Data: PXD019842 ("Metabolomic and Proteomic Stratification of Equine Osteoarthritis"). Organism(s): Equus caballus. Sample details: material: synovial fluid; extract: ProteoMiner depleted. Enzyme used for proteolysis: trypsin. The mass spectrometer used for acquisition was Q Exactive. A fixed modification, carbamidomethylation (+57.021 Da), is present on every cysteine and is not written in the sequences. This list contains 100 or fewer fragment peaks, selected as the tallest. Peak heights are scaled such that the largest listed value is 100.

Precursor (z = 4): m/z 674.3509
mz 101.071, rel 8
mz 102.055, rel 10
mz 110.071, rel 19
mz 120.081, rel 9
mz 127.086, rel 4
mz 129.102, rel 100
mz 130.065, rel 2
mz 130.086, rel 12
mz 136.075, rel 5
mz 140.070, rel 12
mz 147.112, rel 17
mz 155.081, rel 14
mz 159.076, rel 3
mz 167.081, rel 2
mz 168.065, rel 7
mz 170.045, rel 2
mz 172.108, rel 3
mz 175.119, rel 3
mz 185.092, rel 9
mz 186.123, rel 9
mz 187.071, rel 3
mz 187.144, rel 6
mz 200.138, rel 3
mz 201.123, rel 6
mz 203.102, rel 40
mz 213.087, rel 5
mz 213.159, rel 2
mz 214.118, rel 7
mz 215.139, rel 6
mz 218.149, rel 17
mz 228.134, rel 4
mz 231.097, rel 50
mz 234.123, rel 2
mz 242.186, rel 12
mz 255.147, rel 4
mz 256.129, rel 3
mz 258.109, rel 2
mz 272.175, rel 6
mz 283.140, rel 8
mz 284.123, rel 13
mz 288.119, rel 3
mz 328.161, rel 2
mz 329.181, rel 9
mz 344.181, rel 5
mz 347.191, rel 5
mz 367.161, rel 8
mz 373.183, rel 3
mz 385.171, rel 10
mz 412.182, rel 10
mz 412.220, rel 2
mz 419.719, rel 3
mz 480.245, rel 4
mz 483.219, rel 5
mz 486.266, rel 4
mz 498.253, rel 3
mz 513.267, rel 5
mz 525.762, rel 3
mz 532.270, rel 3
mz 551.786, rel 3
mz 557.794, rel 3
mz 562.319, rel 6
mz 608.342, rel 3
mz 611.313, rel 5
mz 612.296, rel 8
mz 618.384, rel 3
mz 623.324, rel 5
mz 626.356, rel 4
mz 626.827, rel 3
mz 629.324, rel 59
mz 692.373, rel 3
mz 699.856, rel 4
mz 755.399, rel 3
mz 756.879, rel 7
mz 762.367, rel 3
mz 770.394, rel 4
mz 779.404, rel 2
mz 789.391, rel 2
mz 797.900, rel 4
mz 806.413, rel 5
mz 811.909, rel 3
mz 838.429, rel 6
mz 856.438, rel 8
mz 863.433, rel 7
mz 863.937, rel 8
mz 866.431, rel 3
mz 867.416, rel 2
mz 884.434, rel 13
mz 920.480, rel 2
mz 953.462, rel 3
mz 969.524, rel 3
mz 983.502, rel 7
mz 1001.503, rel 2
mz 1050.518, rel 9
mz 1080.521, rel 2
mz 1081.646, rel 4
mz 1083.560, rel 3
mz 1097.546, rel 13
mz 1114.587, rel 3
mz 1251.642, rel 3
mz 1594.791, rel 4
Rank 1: TELKPGETLNVNFHLRTDPGQEAK (confident)
PTMs: none
Calculated monoisotopic mass: 2693.3773 Da
Precursor mass error: -1.0 ppm
Backbone bonds with an ion: 15 of 23
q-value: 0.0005
Explained peaks: 101.071 = immonium Q, 102.055 = immonium E, 110.071 = immonium H, 120.081 = immonium F, 127.086 = internal PG-CO, 129.102 = y1-H2O, 130.086 = y1-NH3, 147.112 = y1, 155.081 = internal PG, 159.076 = internal GE-CO, 186.123 = internal NV-CO, 187.071 = internal GE, 187.144 = internal TL-CO, 200.138 = y2-H2O, 201.123 = y2-NH3, 203.102 = a2, 213.087 = b2-H2O, 214.118 = internal NV, 215.139 = internal TL, 218.149 = y2, 228.134 = internal LN, 231.097 = b2, 242.186 = internal LK, 258.109 = internal QE, 283.140 = internal PGQ, 284.123 = internal PGE, 288.119 = internal GET, 328.161 = internal NVN, 329.181 = y3-H2O, 344.181 = b3, 347.191 = y3, 373.183 = internal RTD, 385.171 = internal PGET, 412.182 = internal PGQE, 412.220 = internal KPGE, 419.719 = b8-H2O(2+), 483.219 = internal PGQEA, 486.266 = internal LRTD, 498.253 = internal PGETL, 532.270 = y5, 557.794 = y10(2+), 608.342 = b6-H2O, 611.313 = y6-H2O, 612.296 = y6-NH3, 629.324 = y6, 699.856 = y12(2+), 756.879 = y13(2+), 797.900 = y14-NH3(2+), 806.413 = y14(2+), 838.429 = b8-H2O, 856.438 = b8, 863.433 = y15(2+), 863.937 = y15(2+) M+1, 969.524 = b9, 1001.503 = y9, 1083.560 = b10, 1097.546 = y10-NH3, 1114.587 = y10, 1251.642 = y11, 1594.791 = y14-NH3